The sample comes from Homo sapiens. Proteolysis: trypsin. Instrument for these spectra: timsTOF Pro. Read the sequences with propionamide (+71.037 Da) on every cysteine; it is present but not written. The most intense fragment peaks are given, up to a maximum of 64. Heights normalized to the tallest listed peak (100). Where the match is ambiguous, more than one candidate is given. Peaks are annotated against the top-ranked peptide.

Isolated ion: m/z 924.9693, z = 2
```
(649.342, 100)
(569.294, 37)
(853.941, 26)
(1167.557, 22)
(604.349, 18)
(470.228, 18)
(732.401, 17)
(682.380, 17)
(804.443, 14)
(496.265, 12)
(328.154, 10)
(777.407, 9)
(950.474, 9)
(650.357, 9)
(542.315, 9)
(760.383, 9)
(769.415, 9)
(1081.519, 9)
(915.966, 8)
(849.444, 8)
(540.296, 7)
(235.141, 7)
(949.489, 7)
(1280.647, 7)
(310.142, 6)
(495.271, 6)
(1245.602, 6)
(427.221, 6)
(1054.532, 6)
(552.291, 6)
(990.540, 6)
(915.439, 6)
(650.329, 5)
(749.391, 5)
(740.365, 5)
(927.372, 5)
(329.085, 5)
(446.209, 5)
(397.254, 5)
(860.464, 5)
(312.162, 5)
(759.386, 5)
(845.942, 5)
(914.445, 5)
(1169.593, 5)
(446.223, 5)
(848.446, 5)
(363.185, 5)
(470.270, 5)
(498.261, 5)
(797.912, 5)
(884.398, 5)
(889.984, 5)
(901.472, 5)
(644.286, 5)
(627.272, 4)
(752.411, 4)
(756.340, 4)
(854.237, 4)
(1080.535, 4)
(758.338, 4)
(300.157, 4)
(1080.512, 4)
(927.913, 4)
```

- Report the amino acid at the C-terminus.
  It is lysine (K).

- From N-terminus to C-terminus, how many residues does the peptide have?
  The peptide is 19 residues long.

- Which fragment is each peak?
  * 310.142 = PTE-18 internal
* 328.154 = PTE internal
* 427.221 = PTEV internal
* 470.228 = b5
* 495.271 = y5
* 552.291 = y6
* 569.294 = b6
* 649.342 = y7
* 682.380 = b7
* 760.383 = y8-17
* 769.415 = b8
* 777.407 = y8
* 848.446 = y9
* 853.941 = y17^2
* 915.966 = prec-18^2
* 949.489 = y10
* 1054.532 = b11-18
* 1080.535 = y11
* 1167.557 = y12
* 1280.647 = y13

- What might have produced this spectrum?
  {"AAPTEVLSMTAQPGPGHGK": 0.99}

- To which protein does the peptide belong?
  Phosphatidylinositol 4-phosphate 5-kinase type-1 gamma (PIP5K1C, O60331), residues 38 to 56.

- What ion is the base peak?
  mz=649.342; ion=y7; description=the last 7 residues (PGPGHGK), charge 1+

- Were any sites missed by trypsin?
  None were missed.